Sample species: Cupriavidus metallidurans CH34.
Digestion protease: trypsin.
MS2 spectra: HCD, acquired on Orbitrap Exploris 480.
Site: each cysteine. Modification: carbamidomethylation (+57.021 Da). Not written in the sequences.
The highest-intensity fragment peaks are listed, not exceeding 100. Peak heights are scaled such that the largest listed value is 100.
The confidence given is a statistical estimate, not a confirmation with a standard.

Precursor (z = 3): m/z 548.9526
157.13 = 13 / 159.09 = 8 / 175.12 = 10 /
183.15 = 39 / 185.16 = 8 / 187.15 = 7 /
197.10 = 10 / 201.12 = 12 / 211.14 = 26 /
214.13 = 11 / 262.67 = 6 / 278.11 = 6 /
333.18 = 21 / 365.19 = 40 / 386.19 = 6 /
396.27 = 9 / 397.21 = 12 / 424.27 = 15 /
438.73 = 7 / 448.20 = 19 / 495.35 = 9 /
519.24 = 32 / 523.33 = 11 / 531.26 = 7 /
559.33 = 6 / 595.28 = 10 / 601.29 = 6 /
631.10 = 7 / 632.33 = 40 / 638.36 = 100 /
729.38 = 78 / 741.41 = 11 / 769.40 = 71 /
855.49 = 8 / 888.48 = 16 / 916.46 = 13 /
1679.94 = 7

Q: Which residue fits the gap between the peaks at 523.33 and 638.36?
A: gap=115.03; residue=asparagine (N) with deamidation; residue mass=115.03

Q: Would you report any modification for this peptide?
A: Yes, list deamidation on N6.

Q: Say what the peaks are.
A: 333.18 y3 +GEK, 448.20 y4 +D, 519.24 y5 +A, 632.33 y6 +L, 729.38 y7 +P, 365.19 y7 2+, 438.73 y8 2+ +F, 214.13 b2 +GR, 424.27 b4 +PI, 523.33 b5 +V, 638.36 b6 +N[Deamidated], 769.40 b7 +M, 197.10 b2-NH3, 396.27 a4, 741.41 a7, 183.15 int PI-CO, 211.14 int PI, 397.21 int PLAD

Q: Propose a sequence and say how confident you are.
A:
1. GRPIVN[Deamidated]MFPLADGEK 99%

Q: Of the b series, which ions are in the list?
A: b2, b4, b5, b6 and b7.

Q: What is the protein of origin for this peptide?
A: DNA gyrase subunit A (gyrA, Q1LQH7), residues 623 to 637.

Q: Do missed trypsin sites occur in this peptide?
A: It has none.